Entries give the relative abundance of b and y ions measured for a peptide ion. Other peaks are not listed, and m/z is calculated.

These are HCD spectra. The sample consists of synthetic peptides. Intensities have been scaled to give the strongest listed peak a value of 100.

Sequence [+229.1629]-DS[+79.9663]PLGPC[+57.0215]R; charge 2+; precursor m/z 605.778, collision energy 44
175.1190=60.0 (y1)
335.1496=2.0 (y2)
345.1971=97.0 (b1)
489.2238=38.0 (y4)
512.1955=13.0 (b2)
602.3079=7.0 (y5)
699.3607=100.0 (y6)
722.3323=4.0 (b4)
779.3538=5.0 (b5)

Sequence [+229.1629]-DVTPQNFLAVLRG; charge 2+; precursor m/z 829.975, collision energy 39
232.1404=6.0 (y2)
345.1971=100.0 (b1)
444.2656=48.0 (b2)
445.2664=4.0 (y8(2+))
515.3300=10.0 (y5)
545.3132=73.0 (b3)
557.8220=3.0 (y10(2+))
628.4141=8.0 (y6)
770.4246=19.0 (b5)
775.4825=8.0 (y7)
792.4590=5.0 (b12(2+))
884.4675=25.0 (b6)
889.5254=9.0 (y8)
1017.5840=5.0 (y9)
1031.5359=13.0 (b7)
1114.6367=59.0 (y10)
1144.6200=5.0 (b8)
1215.6844=24.0 (y11)
1314.7528=29.0 (y12)

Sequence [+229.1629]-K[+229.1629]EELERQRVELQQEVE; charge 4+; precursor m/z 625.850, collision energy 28
148.0604=50.0 (y1)
247.1288=25.0 (y2)
358.7390=4.5 (b2(2+))
423.2603=2.3 (b3(2+))
509.9718=2.3 (b8(3+))
544.3236=4.5 (b5(2+))
586.0088=11.4 (b10(3+))
623.7034=4.5 (b11(3+))
666.3896=9.1 (b12(3+))
709.0759=13.6 (b13(3+))
752.0900=100.0 (b14(3+))
785.1129=34.1 (b15(3+))

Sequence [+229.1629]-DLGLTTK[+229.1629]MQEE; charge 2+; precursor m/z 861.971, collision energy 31
345.1971=40.0 (b1)
458.2812=18.0 (b2)
515.3027=13.0 (b3)
594.3737=23.0 (b7(2+))
628.3867=15.0 (b4)
659.8939=13.0 (b8(2+))
723.9232=29.0 (b9(2+))
729.4344=8.0 (b5)
788.4445=37.0 (b10(2+))
830.4821=100.0 (b6)
893.4600=7.0 (y5)
994.5077=5.0 (y6)
1095.5553=9.0 (y7)
1208.6394=3.0 (y8)
1265.6609=9.0 (y9)
1378.7449=5.0 (y10)

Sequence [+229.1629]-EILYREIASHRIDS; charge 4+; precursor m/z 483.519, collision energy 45
106.0499=10.0 (y1)
221.0768=5.0 (y2)
314.1641=11.0 (y5(2+))
357.6801=1.0 (y6(2+))
359.2128=100.0 (b1)
452.7763=61.0 (b5(2+))
472.2969=79.0 (b2)
490.2620=28.0 (y4)
517.2976=77.0 (b6(2+))
533.3052=3.0 (b11(3+))
573.8397=23.0 (b7(2+))
585.3809=36.0 (b3)
627.3209=26.0 (y5)
652.8742=8.0 (b9(2+))
673.8442=3.0 (y11(2+))
714.3529=15.0 (y6)
721.4037=7.0 (b10(2+))
748.4443=11.0 (b4)
785.3900=7.0 (y7)
898.4741=3.0 (y8)
1027.5167=2.0 (y9)
1033.5880=2.0 (b6)
1304.7412=1.0 (b9)

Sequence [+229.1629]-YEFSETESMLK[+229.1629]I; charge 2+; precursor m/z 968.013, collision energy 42
393.2336=67.0 (b1)
489.3598=57.0 (y2)
522.2761=100.0 (b2)
602.4438=31.0 (y3)
669.3445=44.0 (b3)
733.4844=15.0 (y4)
756.3766=35.0 (b4)
820.5164=20.0 (y5)
885.4192=45.0 (b5)
986.4669=20.0 (b6)
1115.5094=28.0 (b7)
1202.5415=30.0 (b8)
1266.6813=7.0 (y9)

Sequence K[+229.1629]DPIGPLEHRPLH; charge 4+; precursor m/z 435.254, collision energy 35
156.0768=55.0 (y1)
261.6610=1.0 (y4(2+))
269.1608=5.0 (y2)
285.6761=4.0 (b3(2+))
330.1904=5.0 (y5(2+))
333.5225=1.0 (y8(3+))
342.2181=11.0 (b4(2+))
394.7117=4.0 (y6(2+))
422.5753=2.0 (y11(3+))
451.2538=7.0 (y7(2+))
473.2921=100.0 (b2)
499.7802=14.0 (y8(2+))
522.3147=18.0 (y4)
528.2909=28.0 (y9(2+))
570.3448=13.0 (b3)
584.8329=3.0 (y10(2+))
633.3593=7.0 (y11(2+))
659.3736=27.0 (y5)
683.4290=2.0 (b4)
788.4162=21.0 (y6)
901.5002=16.0 (y7)
998.5530=2.0 (y8)
1055.5745=3.0 (y9)

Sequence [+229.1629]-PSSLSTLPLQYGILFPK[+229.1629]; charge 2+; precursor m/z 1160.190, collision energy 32
376.2757=11.0 (y1)
414.2550=5.0 (b2)
473.3285=100.0 (y2)
501.2870=8.0 (b3)
614.3711=13.0 (b4)
620.3969=35.0 (y3)
701.4031=5.0 (b5)
733.4810=15.0 (y4)
802.4508=24.0 (b6)
903.5865=10.0 (y6)
915.5349=66.0 (b7)
1012.5876=5.0 (b8)
1066.6498=6.0 (y7)
1125.6716=7.0 (b9)
1253.7302=8.0 (b10)
1404.8452=17.0 (y10)
1473.8151=6.0 (b12)

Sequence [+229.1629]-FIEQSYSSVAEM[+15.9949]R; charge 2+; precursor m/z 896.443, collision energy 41
175.1190=50.0 (y1)
322.1544=4.0 (y2)
377.2386=100.0 (b1)
490.3227=41.0 (b2)
619.3653=47.0 (b3)
747.4238=32.0 (b4)
834.4559=29.0 (b5)
997.5192=8.0 (b6)
1084.5513=9.0 (b7)
1171.5833=7.0 (b8)
1270.6517=2.0 (b9)
1341.6888=2.0 (b10)

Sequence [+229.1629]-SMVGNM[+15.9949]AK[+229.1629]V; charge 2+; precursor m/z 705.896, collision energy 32
317.2022=84.0 (b1)
448.2427=100.0 (b2)
475.3441=40.0 (y2)
546.3813=45.0 (y3)
547.3112=96.0 (b3)
547.7986=4.0 (y8(2+))
604.3326=28.0 (b4)
647.3566=80.0 (b8(2+))
693.4167=12.0 (y4)
718.3755=32.0 (b5)
807.4596=10.0 (y5)
864.4811=40.0 (y6)
936.4481=6.0 (b7)
963.5494=17.0 (y7)
1094.5900=10.0 (y8)

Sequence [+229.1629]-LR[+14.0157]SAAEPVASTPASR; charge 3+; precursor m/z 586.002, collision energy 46
175.1190=54.0 (y1)
215.6241=6.0 (y4(2+))
257.1891=5.0 (b2(2+))
262.1510=10.0 (y2)
266.1479=2.0 (y5(2+))
300.7052=9.0 (b3(2+))
333.1881=9.0 (y3)
336.2237=14.0 (b4(2+))
343.2543=14.0 (b1)
371.7423=17.0 (b5(2+))
430.2408=56.0 (y4)
436.2636=80.0 (b6(2+))
484.7899=100.0 (b7(2+))
513.3710=2.0 (b2)
531.2885=13.0 (y5)
534.3242=29.0 (b8(2+))
569.8427=14.0 (b9(2+))
613.3588=2.0 (b10(2+))
618.3206=33.0 (y6)
671.4402=3.0 (b4)
689.3577=65.0 (y7)
742.4773=10.0 (b5)
788.4261=20.0 (y8)
791.4435=2.0 (b14(2+))
871.5199=43.0 (b6)
885.4789=25.0 (y9)
1014.5214=2.0 (y10)
1067.6411=2.0 (b8)
1085.5586=1.0 (y11)
1138.6782=2.0 (b9)
1243.6277=2.0 (y13)

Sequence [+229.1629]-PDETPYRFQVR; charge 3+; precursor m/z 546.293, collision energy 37
175.1190=88.0 (y1)
274.1874=7.0 (y2)
275.1608=2.0 (y4(2+))
353.2114=4.0 (y5(2+))
402.2459=10.0 (y3)
434.7430=2.0 (y6(2+))
442.2499=98.0 (b2)
483.2694=17.0 (y7(2+))
533.7933=85.0 (y8(2+))
544.7823=14.0 (b7(2+))
549.3143=41.0 (y4)
571.2925=93.0 (b3)
598.3146=100.0 (y9(2+))
618.3165=4.0 (b8(2+))
655.8280=12.0 (y10(2+))
672.3402=56.0 (b4)
682.3458=48.0 (b9(2+))
731.8801=42.0 (b10(2+))
769.3929=1.0 (b5)
932.4563=8.0 (b6)
965.5316=2.0 (y7)
1310.6488=2.0 (y10)